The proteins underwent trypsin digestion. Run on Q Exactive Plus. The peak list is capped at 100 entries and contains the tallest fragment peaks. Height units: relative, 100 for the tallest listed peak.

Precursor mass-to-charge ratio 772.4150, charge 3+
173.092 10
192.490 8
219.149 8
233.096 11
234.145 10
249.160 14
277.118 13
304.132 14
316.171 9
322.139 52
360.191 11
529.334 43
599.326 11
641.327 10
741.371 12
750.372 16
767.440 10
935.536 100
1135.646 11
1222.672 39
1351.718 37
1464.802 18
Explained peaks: 173.092 int. AT; 233.096 int. TM; 234.145 y_2; 304.132 b_3-H2O; 322.139 b_3; 529.334 y_5; 767.440 y_7; 935.536 y_9; 1135.646 y_11; 1222.672 y_12; 1351.718 y_13; 1464.802 y_14
Interpretation: SAYITMALLESSLPATHPVVSK (prob. 0.90)
Mods: none
Monoisotopic mass: 2314.2243 Da
Share of listed intensity explained: 76%
Bonds covered: 9 of 21
Neutral mass: 2314.223 Da